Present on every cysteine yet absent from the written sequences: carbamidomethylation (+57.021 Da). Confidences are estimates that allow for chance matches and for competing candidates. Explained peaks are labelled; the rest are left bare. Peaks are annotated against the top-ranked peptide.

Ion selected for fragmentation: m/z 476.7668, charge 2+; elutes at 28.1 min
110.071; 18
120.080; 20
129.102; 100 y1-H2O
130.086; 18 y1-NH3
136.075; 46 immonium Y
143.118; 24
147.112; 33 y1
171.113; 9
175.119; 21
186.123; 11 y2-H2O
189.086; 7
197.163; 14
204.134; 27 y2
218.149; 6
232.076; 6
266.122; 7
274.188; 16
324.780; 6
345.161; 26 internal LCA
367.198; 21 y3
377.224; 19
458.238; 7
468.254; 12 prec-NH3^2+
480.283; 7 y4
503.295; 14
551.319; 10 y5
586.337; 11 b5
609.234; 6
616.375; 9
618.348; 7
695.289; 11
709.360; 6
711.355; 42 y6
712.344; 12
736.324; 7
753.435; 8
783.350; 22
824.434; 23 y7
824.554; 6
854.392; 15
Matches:
1) KLCALYGK | high, 99%
Formula: C43H73N11O11S
Calculated monoisotopic mass: 951.5212 Da
Mass error: -2.2 ppm
Matched intensity: 56%
Backbone bonds with an ion: 7 of 7
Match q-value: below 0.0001
Protein: Oxysterol-binding protein-related protein 1 (OSBPL1A, Q9BXW6)
Taxon: Homo sapiens
Observed mass: 951.519 Da
Residues whose order the peaks leave open: none

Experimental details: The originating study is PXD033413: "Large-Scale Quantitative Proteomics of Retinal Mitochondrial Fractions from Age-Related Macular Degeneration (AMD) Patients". The sample was sourced from Homo sapiens. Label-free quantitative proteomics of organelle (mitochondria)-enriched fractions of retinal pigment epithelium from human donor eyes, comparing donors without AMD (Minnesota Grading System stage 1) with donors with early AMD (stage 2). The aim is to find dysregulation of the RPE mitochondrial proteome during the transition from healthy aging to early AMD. Sample conditions: material: retinal pigment epithelium, organelle-enriched fraction; clinical group: early AMD (Minnesota Grading System stage 2). Protein digestion was performed with trypsin. Measurements were performed with Orbitrap Fusion Lumos as the instrument.